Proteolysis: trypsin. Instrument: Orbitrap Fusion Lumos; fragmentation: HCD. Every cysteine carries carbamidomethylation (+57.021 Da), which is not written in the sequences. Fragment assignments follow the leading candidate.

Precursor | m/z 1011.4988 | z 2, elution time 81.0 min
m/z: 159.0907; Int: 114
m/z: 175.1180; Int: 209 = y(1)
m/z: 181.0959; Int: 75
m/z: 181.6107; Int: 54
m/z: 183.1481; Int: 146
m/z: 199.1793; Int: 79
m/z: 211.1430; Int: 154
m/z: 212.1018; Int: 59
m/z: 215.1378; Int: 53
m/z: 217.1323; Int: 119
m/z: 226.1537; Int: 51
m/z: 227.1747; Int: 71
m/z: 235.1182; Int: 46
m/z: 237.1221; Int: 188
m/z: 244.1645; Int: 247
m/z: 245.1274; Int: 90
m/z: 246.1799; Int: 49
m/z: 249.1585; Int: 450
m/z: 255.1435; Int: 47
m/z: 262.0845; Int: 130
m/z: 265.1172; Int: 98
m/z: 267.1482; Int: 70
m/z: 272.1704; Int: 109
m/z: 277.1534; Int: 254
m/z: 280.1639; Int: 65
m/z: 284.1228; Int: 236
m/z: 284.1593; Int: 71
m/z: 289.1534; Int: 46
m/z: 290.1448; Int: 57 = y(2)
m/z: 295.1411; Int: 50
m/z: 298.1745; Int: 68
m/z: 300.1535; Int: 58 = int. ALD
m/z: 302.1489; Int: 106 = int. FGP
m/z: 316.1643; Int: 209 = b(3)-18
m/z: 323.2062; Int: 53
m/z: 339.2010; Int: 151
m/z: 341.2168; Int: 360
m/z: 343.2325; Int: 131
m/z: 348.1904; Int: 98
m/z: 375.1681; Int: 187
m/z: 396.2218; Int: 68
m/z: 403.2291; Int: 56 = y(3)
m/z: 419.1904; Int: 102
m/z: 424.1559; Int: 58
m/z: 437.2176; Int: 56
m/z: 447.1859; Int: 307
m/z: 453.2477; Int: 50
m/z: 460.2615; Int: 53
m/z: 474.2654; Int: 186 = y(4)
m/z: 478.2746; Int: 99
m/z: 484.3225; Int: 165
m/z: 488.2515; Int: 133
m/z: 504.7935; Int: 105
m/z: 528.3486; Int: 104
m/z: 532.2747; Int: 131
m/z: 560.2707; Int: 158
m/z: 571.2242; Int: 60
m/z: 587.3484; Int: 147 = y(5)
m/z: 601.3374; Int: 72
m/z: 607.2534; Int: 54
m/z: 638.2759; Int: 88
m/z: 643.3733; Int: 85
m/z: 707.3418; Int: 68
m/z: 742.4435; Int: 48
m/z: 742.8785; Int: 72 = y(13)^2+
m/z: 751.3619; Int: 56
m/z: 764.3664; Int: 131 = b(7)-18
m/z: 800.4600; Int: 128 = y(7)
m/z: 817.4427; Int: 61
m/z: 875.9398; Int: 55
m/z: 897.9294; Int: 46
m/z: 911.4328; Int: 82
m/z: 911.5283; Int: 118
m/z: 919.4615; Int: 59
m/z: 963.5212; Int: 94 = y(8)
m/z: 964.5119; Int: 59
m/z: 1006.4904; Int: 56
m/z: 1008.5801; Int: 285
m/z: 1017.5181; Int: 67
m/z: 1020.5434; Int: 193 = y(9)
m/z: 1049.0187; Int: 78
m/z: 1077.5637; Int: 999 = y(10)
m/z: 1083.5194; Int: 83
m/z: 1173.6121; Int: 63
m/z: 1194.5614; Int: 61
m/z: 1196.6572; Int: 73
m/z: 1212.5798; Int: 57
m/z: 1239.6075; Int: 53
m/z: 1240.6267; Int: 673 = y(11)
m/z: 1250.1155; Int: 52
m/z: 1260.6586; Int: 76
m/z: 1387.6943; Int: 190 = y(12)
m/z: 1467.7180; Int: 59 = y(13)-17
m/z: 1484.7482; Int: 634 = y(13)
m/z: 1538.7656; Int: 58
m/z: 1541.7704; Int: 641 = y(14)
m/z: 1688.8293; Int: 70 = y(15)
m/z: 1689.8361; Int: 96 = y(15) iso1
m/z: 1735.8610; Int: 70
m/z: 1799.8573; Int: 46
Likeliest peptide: VSFFGPFYGGYNVIALDR
Confidence in the match: low
Alternatives: VSFFGPFYGGYNVIAIDR, very low
Observed mass: 2020.983 Da